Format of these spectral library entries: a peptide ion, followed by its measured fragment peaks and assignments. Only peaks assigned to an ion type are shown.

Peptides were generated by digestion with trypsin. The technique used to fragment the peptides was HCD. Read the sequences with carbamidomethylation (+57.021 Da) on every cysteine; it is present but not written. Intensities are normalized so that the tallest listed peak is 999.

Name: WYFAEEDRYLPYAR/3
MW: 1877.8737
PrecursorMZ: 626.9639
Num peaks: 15
159.092 327 imm(W)
175.119 202 y1
191.118 32 int(FA-CO)
219.112 53 int(FA)
322.156 295 a2
469.765 241 y7^2
489.247 39 y4-NH3
506.273 213 y4
527.279 113 y8^2
583.282 45 y9-NH3^2
591.798 47 y9^2
691.837 376 y11^2
765.373 999 y12^2
782.430 51 y6
846.905 487 y13^2
Conf.: 0.99

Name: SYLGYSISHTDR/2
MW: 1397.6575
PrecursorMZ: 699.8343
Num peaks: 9
175.119 192 y1
223.107 999 a2
251.102 574 b2
574.787 109 y10^2
615.285 399 y5
728.370 200 y6
815.398 569 y7
1035.485 653 y9
1148.570 190 y10
Conf.: 0.99

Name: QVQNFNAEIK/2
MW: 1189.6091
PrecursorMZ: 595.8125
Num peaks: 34
147.113 600 y1
186.086 79 int(NA)
200.139 999 a2
210.123 345 b2-H2O
211.107 295 b2-NH3
228.133 270 b2
242.186 54 y2-H2O
243.108 82 int(QN)
260.196 634 y2
262.118 63 int(NF)
315.130 172 int(NAE)
338.181 85 b3-H2O
339.166 241 b3-NH3
356.190 52 b3
371.228 225 y3-H2O
389.241 167 y3
447.197 59 int(NFNA)
452.222 56 b4-H2O
460.275 333 y4
462.200 85 int(FNAE)
473.242 86 y8-H2O^2
574.318 414 y5
586.803 392 prec-H2O^2
600.282 150 b5-NH3
713.334 156 b6-H2O
721.385 489 y6
784.374 213 b7-H2O
818.398 165 y7-NH3
835.429 656 y7
913.406 589 b8-H2O
945.474 161 y8-H2O
946.464 576 y8-NH3
963.486 567 y8
1062.550 74 y9
Conf.: 0.99

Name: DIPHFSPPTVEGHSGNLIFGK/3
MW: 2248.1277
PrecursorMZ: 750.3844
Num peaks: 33
147.113 196 y1
185.092 97 int(SP)
186.124 147 y2-H2O
201.123 426 a2
204.134 494 y2
207.126 185 int(PH-CO)
229.118 160 b2
235.119 999 int(PH)
285.135 126 int(HF)
351.202 746 y3
382.188 138 int(PHF)
463.229 183 b4
469.220 169 int(PHFS)
515.281 95 y10^2
610.300 128 b5
641.998 231 y18^3
674.346 380 y19^3
697.327 237 b6
728.382 109 y14^2
748.436 120 y7
767.905 122 y15-H2O^2
776.908 772 y15^2
777.409 830 y15^2 isotope
820.425 267 y16^2
835.461 303 y8
836.895 114 b16^2
893.433 99 b17^2
893.953 312 y17^2
962.489 100 y18^2
972.525 126 y9
992.483 122 b9
1029.548 192 y10
1455.752 130 y14
Conf.: 0.99

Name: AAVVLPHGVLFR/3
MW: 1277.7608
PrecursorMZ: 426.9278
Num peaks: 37
143.081 209 b2
143.118 122 int(AV-CO)
158.092 15 y1-NH3
171.113 109 int(AV)
171.149 254 int(VV-CO)
175.119 89 y1
183.149 14 int(LP-CO)
185.165 136 int(VL-CO)
195.087 31 int(HG)
199.144 261 int(VV)
207.124 75 int(PH-CO)
211.143 14 int(LP)
213.159 46 int(VL)
235.119 264 int(PH)
242.149 70 b3
270.181 101 int(AVV)
294.156 17 int(HGV)
305.161 46 y2-NH3
312.229 27 int(VVL)
322.187 27 y2
348.202 32 int(LPH)
364.713 791 y6^2
391.209 14 int(PHGV)
413.239 560 y7^2
418.243 15 y3-NH3
435.272 62 y3
469.781 105 y8^2
504.292 15 int(PHGVL)
519.317 63 y9^2
534.341 69 y4
568.855 17 y10^2
591.361 724 y5
728.419 305 y6
808.444 50 y7-NH3
825.472 999 y7
938.554 105 y8
1037.617 27 y9
Conf.: 0.99